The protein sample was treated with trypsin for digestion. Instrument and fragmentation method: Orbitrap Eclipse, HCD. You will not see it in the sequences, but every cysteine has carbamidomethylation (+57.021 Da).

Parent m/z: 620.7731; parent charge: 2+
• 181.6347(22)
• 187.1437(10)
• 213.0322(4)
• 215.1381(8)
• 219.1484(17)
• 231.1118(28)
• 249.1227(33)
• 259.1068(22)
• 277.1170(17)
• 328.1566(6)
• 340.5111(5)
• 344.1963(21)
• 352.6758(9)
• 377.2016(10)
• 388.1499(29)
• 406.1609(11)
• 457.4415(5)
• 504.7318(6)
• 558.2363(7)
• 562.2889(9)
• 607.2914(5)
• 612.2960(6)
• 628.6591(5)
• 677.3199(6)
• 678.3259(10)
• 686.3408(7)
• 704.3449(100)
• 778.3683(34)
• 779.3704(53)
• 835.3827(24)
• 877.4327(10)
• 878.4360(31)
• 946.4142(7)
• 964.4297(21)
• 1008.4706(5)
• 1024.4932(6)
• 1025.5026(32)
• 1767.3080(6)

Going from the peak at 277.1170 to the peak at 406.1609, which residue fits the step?
The gap is 129.0439, which matches glutamate (E), residue mass 129.0426.

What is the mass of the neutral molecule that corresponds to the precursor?
1239.532 Da; that is (m/z − 1.00728) times 2.

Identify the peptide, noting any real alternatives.
EFEMPTETEK (almost certain)

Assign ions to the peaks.
y(6) at 704.3449; a(2) at 249.1227; b(3)-H2O at 388.1499; y(7) at 835.3827; b(2)-H2O at 259.1068; y(8) at 964.4297; b(2) at 277.1170; b(3) at 406.1609; y(3) at 377.2016; y(6)(2+) at 352.6758; internal PTETE at 558.2363; y(8)-H2O at 946.4142; y(6)-H2O at 686.3408; y(5) at 607.2914

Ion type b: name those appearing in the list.
b2 and b3.

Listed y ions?
y3, y5, y6, y7 and y8.

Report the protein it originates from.
Probable circularly permuted 1,3-beta-glucanase YJL171C (TOH1, P46992), residues 209 to 218.

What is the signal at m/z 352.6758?
Peak at m/z 352.6758, assigned y(6)(2+): the last 6 residues (PTETEK), charge 2+.